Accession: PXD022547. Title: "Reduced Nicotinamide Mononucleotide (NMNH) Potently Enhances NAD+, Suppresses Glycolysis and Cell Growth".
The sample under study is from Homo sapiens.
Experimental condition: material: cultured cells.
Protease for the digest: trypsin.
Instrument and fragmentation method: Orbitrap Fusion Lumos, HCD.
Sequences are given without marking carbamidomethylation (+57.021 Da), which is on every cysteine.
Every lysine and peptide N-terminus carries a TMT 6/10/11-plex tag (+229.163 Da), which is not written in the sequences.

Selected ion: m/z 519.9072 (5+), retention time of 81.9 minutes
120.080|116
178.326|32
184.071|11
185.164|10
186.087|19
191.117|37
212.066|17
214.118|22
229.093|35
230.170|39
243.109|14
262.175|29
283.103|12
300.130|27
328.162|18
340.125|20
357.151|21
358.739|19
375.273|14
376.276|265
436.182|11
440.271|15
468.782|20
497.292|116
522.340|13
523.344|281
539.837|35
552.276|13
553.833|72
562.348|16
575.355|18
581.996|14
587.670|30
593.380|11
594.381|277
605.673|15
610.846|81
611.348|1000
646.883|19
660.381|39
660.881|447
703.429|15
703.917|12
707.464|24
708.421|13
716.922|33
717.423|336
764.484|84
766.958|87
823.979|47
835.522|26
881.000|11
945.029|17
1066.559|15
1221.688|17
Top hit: KEYGGLDVLVNNAGIAFK
Confidence: firm
PTMs: only the fixed ones; Molecular formula: C111[13C]12H198N25[15N]3O32; Monoisotopic mass: 2594.5041 Da; Error: -1.7 ppm; Share of listed intensity explained: 87%; Cleavages seen: 16 of 17; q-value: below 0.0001; From protein: Carbonyl reductase [NADPH] 1 (CBR1, P16152); Taxon: Homo sapiens
Matched peaks:
120.080|116 "Imm-F"
178.326|32 "none"
184.071|11 "none"
185.164|10 "none"
186.087|19 "NA internal"
191.117|37 "none"
212.066|17 "none"
214.118|22 "VN internal"
229.093|35 "NN internal"
230.170|39 "cleaved tag"
243.109|14 "NAG internal"
262.175|29 "y2++"
283.103|12 "none"
300.130|27 "NNA internal"
328.162|18 "VNN internal"
340.125|20 "none"
357.151|21 "NNAG internal"
358.739|19 "b2++"
375.273|14 "none"
376.276|265 "y1"
436.182|11 "none"
440.271|15 "b3++"
468.782|20 "b4++"
497.292|116 "b5++"
522.340|13 "none"
523.344|281 "y2"
539.837|35 "none"
552.276|13 "none"
553.833|72 "b6++"
562.348|16 "none"
575.355|18 "none"
581.996|14 "none"
587.670|30 "none"
593.380|11 "none"
594.381|277 "y3"
605.673|15 "none"
610.846|81 "none"
611.348|1000 "b7++"
646.883|19 "none"
660.381|39 "none"
660.881|447 "b8++"
703.429|15 "none"
703.917|12 "none"
707.464|24 "y4"
708.421|13 "b9-H2O++"
716.922|33 "none"
717.423|336 "b9++"
764.484|84 "y5"
766.958|87 "b10++"
823.979|47 "b11++"
835.522|26 "y6"
881.000|11 "b12++"
945.029|17 "b14++"
1066.559|15 "none"
1221.688|17 "b7"